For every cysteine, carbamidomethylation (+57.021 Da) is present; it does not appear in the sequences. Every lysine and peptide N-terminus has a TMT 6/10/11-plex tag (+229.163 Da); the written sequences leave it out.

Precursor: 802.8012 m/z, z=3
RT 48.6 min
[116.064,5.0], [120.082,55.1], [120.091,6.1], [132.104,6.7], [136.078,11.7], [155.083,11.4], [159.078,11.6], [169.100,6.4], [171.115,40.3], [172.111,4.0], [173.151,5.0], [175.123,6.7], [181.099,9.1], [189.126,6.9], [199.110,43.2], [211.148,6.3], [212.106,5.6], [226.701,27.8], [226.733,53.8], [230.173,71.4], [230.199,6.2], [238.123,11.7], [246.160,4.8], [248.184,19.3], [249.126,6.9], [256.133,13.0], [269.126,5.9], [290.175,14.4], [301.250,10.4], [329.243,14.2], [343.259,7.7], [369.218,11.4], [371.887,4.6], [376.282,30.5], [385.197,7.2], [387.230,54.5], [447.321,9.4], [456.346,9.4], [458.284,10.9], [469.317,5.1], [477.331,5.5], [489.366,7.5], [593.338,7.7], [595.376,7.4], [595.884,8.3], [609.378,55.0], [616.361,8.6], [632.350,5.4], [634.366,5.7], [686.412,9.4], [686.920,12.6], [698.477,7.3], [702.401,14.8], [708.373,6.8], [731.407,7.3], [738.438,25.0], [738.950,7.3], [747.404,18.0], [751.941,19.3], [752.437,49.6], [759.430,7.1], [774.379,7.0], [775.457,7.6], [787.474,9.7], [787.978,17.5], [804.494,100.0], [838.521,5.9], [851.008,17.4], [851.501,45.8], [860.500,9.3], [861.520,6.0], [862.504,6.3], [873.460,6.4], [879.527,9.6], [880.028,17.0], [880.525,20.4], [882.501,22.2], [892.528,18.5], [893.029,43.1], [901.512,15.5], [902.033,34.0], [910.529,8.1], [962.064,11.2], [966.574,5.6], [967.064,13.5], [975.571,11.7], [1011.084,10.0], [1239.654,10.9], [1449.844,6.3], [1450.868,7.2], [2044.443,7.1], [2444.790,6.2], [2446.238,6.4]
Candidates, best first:
1. VETGMIKPGMVVTFAPTGL, very strong, 99%
Modified residues: only the fixed ones
Molecular formula: C104[13C]8H186N22[15N]2O29S2
Monoisotopic mass: 2405.3468 Da
Mass error: +14.5 ppm
Backbone bonds with an ion: 13 of 18
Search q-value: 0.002
Observed mass: 2405.382 Da
Cleavage: one end was not made by the enzyme
Order not fixed by the main ion series: T3-G4, P8-G9, T13-A15
Peak identities: immonium F 120.082, y1 132.104, y2-18 171.115, y2 189.126, intact tag 230.173, int(PTG-18) 238.123, int(PTG) 256.133, y3 290.175, a1 301.250, b1 329.243, y4-18 369.218, int(PGMV) 385.197, y4 387.230, b2 458.284, b7^2 609.378, b4 616.361, b9^2 686.412, b9^2 13C 686.920, b5 747.404, b10^2 751.941, b12^2 851.008, b6 860.500, b13-18^2 892.528, b13-17^2 893.029

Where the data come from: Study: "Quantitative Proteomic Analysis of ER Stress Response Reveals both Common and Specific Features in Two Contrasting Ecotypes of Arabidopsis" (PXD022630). This one is from Arabidopsis thaliana. The protease used was trypsin. The peptide ions were fragmented by HCD; the mass spectrometer was Q Exactive.